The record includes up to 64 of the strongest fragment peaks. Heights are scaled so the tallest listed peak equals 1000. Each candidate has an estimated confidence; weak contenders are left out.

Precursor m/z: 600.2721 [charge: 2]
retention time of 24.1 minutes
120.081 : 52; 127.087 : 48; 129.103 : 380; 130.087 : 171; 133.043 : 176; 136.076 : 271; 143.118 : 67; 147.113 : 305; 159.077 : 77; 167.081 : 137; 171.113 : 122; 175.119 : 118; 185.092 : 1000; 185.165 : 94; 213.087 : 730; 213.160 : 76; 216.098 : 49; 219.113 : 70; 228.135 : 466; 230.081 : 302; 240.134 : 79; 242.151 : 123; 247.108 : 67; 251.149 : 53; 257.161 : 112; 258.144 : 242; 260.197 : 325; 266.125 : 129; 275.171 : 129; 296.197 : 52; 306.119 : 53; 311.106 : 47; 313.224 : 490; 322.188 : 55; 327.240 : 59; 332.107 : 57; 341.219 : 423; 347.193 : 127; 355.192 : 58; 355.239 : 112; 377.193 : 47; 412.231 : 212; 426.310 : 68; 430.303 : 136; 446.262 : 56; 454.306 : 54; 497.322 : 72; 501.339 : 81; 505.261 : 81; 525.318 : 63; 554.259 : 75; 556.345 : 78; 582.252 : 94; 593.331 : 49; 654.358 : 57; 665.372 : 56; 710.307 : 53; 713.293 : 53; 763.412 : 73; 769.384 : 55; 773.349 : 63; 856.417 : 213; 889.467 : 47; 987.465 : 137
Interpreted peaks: 129.103 is y1-H2O | 130.087 is y1-NH3 | 147.113 is y1 | 185.092 is a2 | 213.087 is b2 | 257.161 is y2-H2O | 258.144 is y2-NH3 | 275.171 is y2 | 332.107 is int SDE | 412.231 is y3 | 525.318 is y4 | 654.358 is y5 | 769.384 is y6 | 856.417 is y7 | 987.465 is y8
Peptide: [Delta:H(2)C(2)]-DAMSDELHQK (0.80); alternatively another sequence or form (0.20)

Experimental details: The study's record names Candida albicans and Proteus mirabilis HI4320. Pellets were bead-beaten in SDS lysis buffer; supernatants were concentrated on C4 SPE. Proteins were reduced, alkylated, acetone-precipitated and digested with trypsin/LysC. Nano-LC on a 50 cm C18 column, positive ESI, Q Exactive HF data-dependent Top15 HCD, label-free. Sample details: strain: HI4320; medium: KBM cell culture medium; treatment: none (unconditioned medium); time: 5 h. Enzyme: trypsin. The measurements were made on Q Exactive HF.